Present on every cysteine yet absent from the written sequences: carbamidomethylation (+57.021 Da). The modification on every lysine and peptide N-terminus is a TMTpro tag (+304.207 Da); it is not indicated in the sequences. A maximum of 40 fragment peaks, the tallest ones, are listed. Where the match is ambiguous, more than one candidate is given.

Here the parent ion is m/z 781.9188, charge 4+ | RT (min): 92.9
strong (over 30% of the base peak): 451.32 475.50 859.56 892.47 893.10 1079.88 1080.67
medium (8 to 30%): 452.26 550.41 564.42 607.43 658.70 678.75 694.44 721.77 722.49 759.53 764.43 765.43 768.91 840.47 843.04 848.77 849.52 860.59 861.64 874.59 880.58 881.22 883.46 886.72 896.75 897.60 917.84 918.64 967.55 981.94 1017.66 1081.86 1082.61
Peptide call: EFIATTPSITTETISTTMEN[+0.9840]SLK 0.50 or EFIATTPSITTETISTTMENSLK selected as M+1 0.05
The 1 Da shift has two readings: isotope or deamidation.
Neutral mass: 3123.646 Da
Peaks accounted for for the leading candidate: {"y1": 451.32, "y2": 564.42, "y13^2": 880.58, "y17^2": 1079.88, "b3": 694.44, "b6": 967.55, "y1 13C": 452.26}

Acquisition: Organism of origin: Homo sapiens. Recorded for this sample: material: retina (macular punch inferior to fovea); mixed in multiplex: post-mortem interval 12 h and 18 h, 7 donors; fraction: high pH fraction 27% acetonitrile. For digestion, trypsin was used. The instrument in this experiment was Orbitrap Eclipse; ions were fragmented by CID. The fragment scans are low resolution (about ±0.5 m/z).